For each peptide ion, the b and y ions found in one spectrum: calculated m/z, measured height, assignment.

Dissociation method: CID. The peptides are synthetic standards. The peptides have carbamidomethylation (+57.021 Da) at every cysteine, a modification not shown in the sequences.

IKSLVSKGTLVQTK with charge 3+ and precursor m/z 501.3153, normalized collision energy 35
242.186;900(b2) 329.218;100(b3) 373.724;100(y7++)
376.219;100(y3) 378.753;100(b7++) 437.771;200(y8++)
442.302;100(b4) 457.787;900(b9++) 475.287;500(y4)
481.287;600(y9++) 514.329;100(b10++) 530.822;500(y10++)
541.371;200(b5) 587.364;1400(y11++) 588.372;700(y5)
628.403;200(b6) 630.880;10000(y12++) 678.417;300(b13++)
689.419;200(y6) 694.927;1700(y13++) 746.441;1100(y7)
756.498;100(b7) 961.568;200(y9)

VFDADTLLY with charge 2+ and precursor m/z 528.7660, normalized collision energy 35
182.081;3999(y1) 247.144;100(b2) 295.165;1300(y2)
362.171;100(b3) 408.249;600(y3) 433.208;300(b4)
509.297;1400(y4) 548.235;1300(b5) 624.324;200(y5)
649.283;600(b6) 762.367;1899(b7) 810.388;200(y7)
875.451;10000(b8)

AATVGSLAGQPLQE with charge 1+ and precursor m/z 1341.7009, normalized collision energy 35
486.256;2620(y4) 487.251;238(b6) 600.335;714(b7)
614.314;476(y5) 671.336;2024(y6) 728.394;476(b9)
742.373;1786(y7) 855.457;1190(y8) 856.452;10000(b10)
942.489;476(y9) 953.505;357(b11) 999.511;2739(y10)
1066.589;2142(b12) 1098.579;952(y11) 1194.648;5117(b13)
1199.627;1548(y12)

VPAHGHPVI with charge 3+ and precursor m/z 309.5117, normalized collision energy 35
132.102;1600(y1) 197.128;200(b2) 231.170;400(y2)
300.156;1100(b6++) 328.223;500(y3) 348.682;1100(b7++)
365.703;200(y7++) 398.217;10000(b8++) 405.224;200(b4)
414.230;4800(y8++)

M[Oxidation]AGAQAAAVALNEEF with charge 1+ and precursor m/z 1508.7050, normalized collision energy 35
475.197;300(b5) 538.214;200(y4) 546.234;500(b6)
617.271;1200(b7) 651.298;300(y5) 688.308;2800(b8)
722.336;800(y6) 787.377;8901(b9) 821.404;1000(y7)
858.414;5698(b10) 892.441;1500(y8) 963.478;1400(y9)
971.498;7700(b11) 1034.515;1000(y10) 1085.541;3401(b12)
1162.574;1000(y11) 1214.583;8599(b13) 1233.611;500(y12)
1290.632;1000(y13) 1343.626;10000(b14) 1361.670;200(y14)

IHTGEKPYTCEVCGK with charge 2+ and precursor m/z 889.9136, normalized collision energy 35
251.150;700(b2) 352.198;500(b3) 364.165;1600(y3)
409.219;300(b4) 427.181;200(y7++) 463.233;1400(y4)
514.264;100(b9++) 538.262;2100(b5) 592.276;100(y5)
658.801;300(b11++) 666.357;1899(b6) 685.808;400(y11++)
708.335;400(b12++) 714.318;200(y12++) 752.307;900(y6)
763.410;300(b7) 764.842;6201(y13++) 788.350;1100(b13++)
816.861;300(b14++) 833.372;3601(y14++) 853.354;1400(y7)
926.473;900(b8) 1016.418;500(y8) 1027.521;600(b9)
1113.470;10000(y9) 1187.551;400(b10) 1241.565;2500(y10)
1316.594;900(b11) 1370.608;400(y11) 1415.662;1600(b12)
1427.629;2600(y12) 1528.677;3000(y13) 1575.693;400(b13)

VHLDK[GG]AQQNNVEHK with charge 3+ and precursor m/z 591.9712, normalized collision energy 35
237.135;3999(b2) 284.172;900(y2) 350.219;1300(b3)
389.714;400(b6++) 413.214;600(y3) 434.717;300(y7++)
453.743;700(b7++) 465.246;800(b4) 498.746;200(y8++)
512.283;500(y4) 517.773;500(b8++) 534.265;500(y9++)
574.794;1200(b9++) 626.326;700(y5) 631.815;500(b10++)
655.334;2400(y10++) 681.350;400(b11++) 707.383;500(b5)
712.847;3799(y11++) 740.369;1700(y6) 745.871;1100(b12++)
769.390;10000(y12++) 778.421;700(b6) 814.400;2000(b13++)
837.919;200(y13++) 868.427;900(y7) 906.479;400(b7)
996.486;200(y8) 1067.523;200(y9)

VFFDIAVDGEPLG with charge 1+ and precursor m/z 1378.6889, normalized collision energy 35
509.239;100(b4) 622.324;300(b5) 686.336;300(y7)
693.361;700(b6) 757.373;200(y8) 792.429;1500(b7)
907.456;1000(b8) 964.477;600(b9) 1093.520;10000(b10)
1190.573;300(b11) 1303.657;1700(b12)

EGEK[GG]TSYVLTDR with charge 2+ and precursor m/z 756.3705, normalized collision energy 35
290.146;1200(y2) 373.669;100(b6++) 391.194;4800(y3)
427.224;100(y7++) 455.201;200(b7++) 504.278;10000(y4)
558.252;800(b4) 598.817;3101(y9++) 603.346;5200(y5)
659.299;800(b5) 663.338;900(y10++) 691.849;1600(y11++)
746.332;400(b6) 766.409;2600(y6) 853.441;6499(y7)
909.395;900(b7) 954.489;7798(y8) 1008.463;1801(b8)
1121.547;1200(b9) 1196.627;400(y9) 1222.595;400(b10)
1337.622;500(b11)

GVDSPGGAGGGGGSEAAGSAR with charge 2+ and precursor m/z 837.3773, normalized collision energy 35
333.188;100(y3) 359.156;200(b4) 390.210;800(y4)
461.247;600(y5) 532.284;700(y6) 552.755;100(y14++)
570.252;100(b7) 641.289;700(b8) 658.303;10000(y17++)
661.326;400(y7) 698.310;200(b9) 701.819;3601(y18++)
748.358;300(y8) 755.332;300(b10) 759.332;1000(y19++)
805.380;600(y9) 812.353;300(b11) 862.401;700(y10)
869.375;200(b12) 919.423;1000(y11) 926.396;100(b13)
976.444;1000(y12) 1013.428;200(b14) 1033.466;3999(y13)
1104.503;800(y14) 1142.471;300(b15) 1161.524;700(y15)
1213.508;300(b16) 1218.546;600(y16) 1284.545;600(b17)
1315.599;1600(y17) 1428.599;100(b19) 1499.636;200(b20)

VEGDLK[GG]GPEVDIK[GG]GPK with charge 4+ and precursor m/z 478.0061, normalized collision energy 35
229.118;1600(b2) 244.166;500(y2) 272.166;100(y4++)
286.140;200(b3) 301.187;2300(y3) 328.708;700(y5++)
366.205;800(y9+++) 378.698;800(b6++) 385.212;800(y10+++)
386.222;500(y6++) 401.167;800(b4) 407.209;200(b7++)
435.756;800(y7++) 455.735;200(b8++) 465.925;1100(y11+++)
500.277;200(y8++) 503.619;2100(y12+++) 514.251;700(b5)
520.256;600(b9++) 536.946;500(b13+++) 541.962;900(y13+++)
543.325;1300(y4) 548.803;2300(y9++) 555.953;300(b14+++)
560.969;10000(y14+++) 569.791;400(b10++) 577.314;8999(y10++)
588.304;200(b15+++) 603.983;1500(y15+++) 627.304;1400(b11++)
656.409;400(y5) 683.846;200(b12++) 698.383;900(y11++)
754.925;100(y12++) 756.389;400(b6) 771.436;600(y6)
812.439;100(y13++) 813.410;200(b7) 870.504;300(y7)
910.463;100(b8)